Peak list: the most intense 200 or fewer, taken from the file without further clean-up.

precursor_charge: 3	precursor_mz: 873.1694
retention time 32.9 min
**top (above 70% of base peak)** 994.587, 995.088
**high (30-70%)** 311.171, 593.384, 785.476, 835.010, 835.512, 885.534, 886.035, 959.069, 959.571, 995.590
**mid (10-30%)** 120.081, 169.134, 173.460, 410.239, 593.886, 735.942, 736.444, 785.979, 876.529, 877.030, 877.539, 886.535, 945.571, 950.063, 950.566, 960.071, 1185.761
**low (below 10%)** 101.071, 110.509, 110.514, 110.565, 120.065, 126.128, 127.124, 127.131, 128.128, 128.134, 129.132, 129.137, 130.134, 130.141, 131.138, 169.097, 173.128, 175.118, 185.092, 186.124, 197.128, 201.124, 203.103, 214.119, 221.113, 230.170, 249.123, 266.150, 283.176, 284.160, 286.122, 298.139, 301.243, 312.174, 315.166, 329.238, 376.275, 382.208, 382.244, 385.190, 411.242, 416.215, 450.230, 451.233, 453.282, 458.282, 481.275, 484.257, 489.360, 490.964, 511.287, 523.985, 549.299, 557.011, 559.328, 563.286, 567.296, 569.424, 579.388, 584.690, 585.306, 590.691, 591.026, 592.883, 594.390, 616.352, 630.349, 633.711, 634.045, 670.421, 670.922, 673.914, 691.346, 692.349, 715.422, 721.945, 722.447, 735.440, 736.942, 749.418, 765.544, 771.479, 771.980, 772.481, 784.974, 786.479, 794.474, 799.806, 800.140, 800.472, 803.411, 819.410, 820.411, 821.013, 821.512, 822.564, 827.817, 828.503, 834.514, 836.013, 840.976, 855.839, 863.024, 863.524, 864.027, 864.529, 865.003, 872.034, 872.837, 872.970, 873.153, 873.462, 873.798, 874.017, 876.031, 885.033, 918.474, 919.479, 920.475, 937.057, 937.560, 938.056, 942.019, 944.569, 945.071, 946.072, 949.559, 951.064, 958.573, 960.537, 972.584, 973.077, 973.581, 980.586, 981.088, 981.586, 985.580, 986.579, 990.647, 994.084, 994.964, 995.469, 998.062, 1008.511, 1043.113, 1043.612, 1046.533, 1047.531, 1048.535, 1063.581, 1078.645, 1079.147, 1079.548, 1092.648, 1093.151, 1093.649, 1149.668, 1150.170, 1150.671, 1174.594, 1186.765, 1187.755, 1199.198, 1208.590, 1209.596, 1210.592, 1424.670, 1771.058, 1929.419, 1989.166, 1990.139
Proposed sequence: (+229.16)-VETGVLK(+229.16)PGMVVTFAPVNVTT [firm, 99%]
PTMs: a TMT 6/10/11-plex tag on the N-terminus and a TMT 6/10/11-plex tag on K7 | Molecular formula: C114[13C]8H203N25[15N]2O33S | Bond coverage: 19 of 20 | Neutral mass: 2616.486 Da | Order not fixed by the main ion series: P8-G9
Peak annotations: [(994.587, "b(15)^2"), (995.088, "b(15)^2 M+1"), (593.384, "b(7)^2"), (885.534, "b(13)^2"), (995.590, "b(15)^2 M+2"), (959.069, "b(14)^2"), (886.035, "b(13)^2 M+1"), (959.571, "b(14)^2 M+1"), (835.010, "b(12)^2"), (311.171, "int PVN"), (835.512, "b(12)^2 M+1"), (785.476, "b(11)^2"), (876.529, "b(13)-18^2"), (877.030, "b(13)-18^2 M+1"), (950.063, "b(14)-18^2"), (593.886, "b(7)^2 M+1"), (735.942, "b(10)^2"), (950.566, "b(14)-18^2 M+1"), (785.979, "b(11)^2 M+1"), (960.071, "b(14)^2 M+2"), (886.535, "b(13)^2 M+2"), (120.081, "imm F"), (410.239, "int PVNV"), (1185.761, "b(7)"), (736.444, "b(10)^2 M+1"), (169.134, "int PV-28"), (877.539, "b(13)-18^2 M+2"), (197.128, "int PV"), (836.013, "b(12)^2 M+2"), (221.113, "y(2)"), (230.170, "whole tag"), (786.479, "b(11)^2 M+2"), (951.064, "b(14)-18^2 M+2"), (1150.170, "b(18)^2 M+1"), (1093.151, "b(17)^2 M+1"), (1092.648, "b(17)^2"), (1149.668, "b(18)^2"), (128.128, "tag reporter"), (1150.671, "b(18)^2 M+2"), (828.503, "b(6)"), (214.119, "int VN"), (130.134, "tag reporter"), (715.422, "b(5)"), (1093.649, "b(17)^2 M+2"), (126.128, "tag reporter"), (127.131, "tag reporter"), (594.390, "b(7)^2 M+2"), (203.103, "y(2)-18"), (129.132, "tag reporter"), (630.349, "y(6)"), (382.208, "int APVN"), (129.137, "tag reporter"), (329.238, "b(1)"), (128.134, "tag reporter"), (458.282, "b(2)"), (186.124, "int VN-28"), (130.141, "tag reporter"), (131.138, "tag reporter"), (1186.765, "b(7) M+1"), (201.124, "int VT"), (736.942, "b(10)^2 M+2"), (670.421, "b(9)^2"), (312.174, "int PVN M+1"), (315.166, "int NVT"), (385.190, "int PGMV"), (616.352, "b(4)"), (127.124, "tag reporter"), (169.097, "int AP"), (1043.612, "b(16)^2 M+1"), (511.287, "int PVNVT"), (559.328, "b(3)"), (1043.113, "b(16)^2"), (670.922, "b(9)^2 M+1"), (411.242, "int PVNV M+1"), (301.243, "a(1)"), (484.257, "int PGMVV"), (585.306, "int PGMVVT"), (1199.198, "b(19)^2"), (416.215, "y(4)-18"), (249.123, "int TF"), (286.122, "int PGM"), (173.128, "int VT-28"), (985.580, "b(15)-18^2"), (120.065, "y(1)")]

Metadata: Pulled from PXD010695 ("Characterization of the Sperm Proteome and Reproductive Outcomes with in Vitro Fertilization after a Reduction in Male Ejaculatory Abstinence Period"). In terms of species, the sample is from Homo sapiens. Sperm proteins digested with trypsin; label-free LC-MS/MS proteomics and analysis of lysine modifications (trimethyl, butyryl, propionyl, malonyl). Recorded for this sample: material: sperm from semen; clinical group: normal. Proteolytic enzyme: trypsin. The mass spectrometer used was Orbitrap Fusion, with HCD as the fragmentation method.